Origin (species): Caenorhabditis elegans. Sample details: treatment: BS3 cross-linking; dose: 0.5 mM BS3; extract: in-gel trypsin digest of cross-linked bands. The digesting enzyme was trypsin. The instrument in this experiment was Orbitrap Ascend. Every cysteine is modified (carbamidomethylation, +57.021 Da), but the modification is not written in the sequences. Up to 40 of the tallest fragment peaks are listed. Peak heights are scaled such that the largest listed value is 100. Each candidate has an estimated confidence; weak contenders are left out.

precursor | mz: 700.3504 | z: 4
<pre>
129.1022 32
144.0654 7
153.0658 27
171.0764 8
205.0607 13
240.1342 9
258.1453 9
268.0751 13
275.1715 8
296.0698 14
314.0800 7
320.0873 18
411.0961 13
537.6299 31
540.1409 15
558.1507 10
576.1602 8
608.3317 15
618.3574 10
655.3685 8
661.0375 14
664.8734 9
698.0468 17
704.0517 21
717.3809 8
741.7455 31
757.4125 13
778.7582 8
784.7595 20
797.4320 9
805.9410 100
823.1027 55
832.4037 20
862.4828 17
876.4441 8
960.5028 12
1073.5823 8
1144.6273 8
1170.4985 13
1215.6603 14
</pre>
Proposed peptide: (ac)-ECDELEEKLPNAIAALKDAELEQK
Posterior probability: 0.75
Other candidates: anything else [0.25]
Precursor neutral mass: 2797.372 Da
Annotation:
mz,ion
275.1715,y2 +QK
717.3809,y6
832.4037,y7 +D
960.5028,y8 +K
1073.5823,y9 +L
1144.6273,y10 +A
1215.6603,y11 +A
608.3317,y11^2+
664.8734,y12^2+ +I
757.4125,y14^2+ +NA
805.9410,y15^2+ +P
537.6299,y15^3+
862.4828,y16^2+ +L
661.0375,y18^3+ +EK
704.0517,y19^3+ +E
741.7455,y20^3+ +L
784.7595,y21^3+ +E
823.1027,y22^3+ +D
876.4441,y23^3+ +C
576.1602,b4
129.1022,y1-H2O
258.1453,y2-NH3
797.4320,y15-NH3^2+
314.0800,b2-H2O
558.1507,b4-H2O
1170.4985,b9-H2O
144.0654,a1